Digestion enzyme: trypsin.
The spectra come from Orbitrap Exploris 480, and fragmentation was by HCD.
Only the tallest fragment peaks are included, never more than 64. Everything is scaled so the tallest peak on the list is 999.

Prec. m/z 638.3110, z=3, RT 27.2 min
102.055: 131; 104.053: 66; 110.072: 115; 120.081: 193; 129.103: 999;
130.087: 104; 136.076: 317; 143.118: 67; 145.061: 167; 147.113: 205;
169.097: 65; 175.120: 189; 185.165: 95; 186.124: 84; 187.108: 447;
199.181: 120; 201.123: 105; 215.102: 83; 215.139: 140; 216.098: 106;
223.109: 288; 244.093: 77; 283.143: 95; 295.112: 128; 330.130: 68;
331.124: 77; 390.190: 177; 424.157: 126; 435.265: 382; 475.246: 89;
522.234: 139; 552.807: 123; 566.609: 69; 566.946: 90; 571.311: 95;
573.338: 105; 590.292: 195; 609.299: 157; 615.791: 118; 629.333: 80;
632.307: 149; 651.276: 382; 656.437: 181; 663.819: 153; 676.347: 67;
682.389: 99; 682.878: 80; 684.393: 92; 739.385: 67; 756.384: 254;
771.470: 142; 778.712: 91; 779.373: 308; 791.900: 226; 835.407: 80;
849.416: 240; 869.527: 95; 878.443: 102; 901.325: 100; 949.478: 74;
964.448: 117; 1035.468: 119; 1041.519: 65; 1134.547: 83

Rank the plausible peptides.
SGADAGKFTEAVKEMTDR
ID confidence: 99%

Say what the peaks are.
y1 (175.120), y4 (522.234), y5 (651.276), y6 (779.373), y6^2 (390.190), y7 (878.443), y8 (949.478), y8^2 (475.246), y10^2 (590.292), y11^2 (663.819), y13^2 (756.384), y14^2 (791.900), y15^2 (849.416), y15^3 (566.609), y17^3 (609.299), b2 (145.061), b3 (216.098), b4 (331.124), b9 (835.407), b10 (964.448), b11 (1035.468), b12 (1134.547), prec-H2O^3 (632.307), GAD internal (244.093), imm. E (102.055), imm. M (104.053), imm. F (120.081), y15^3+i (566.946)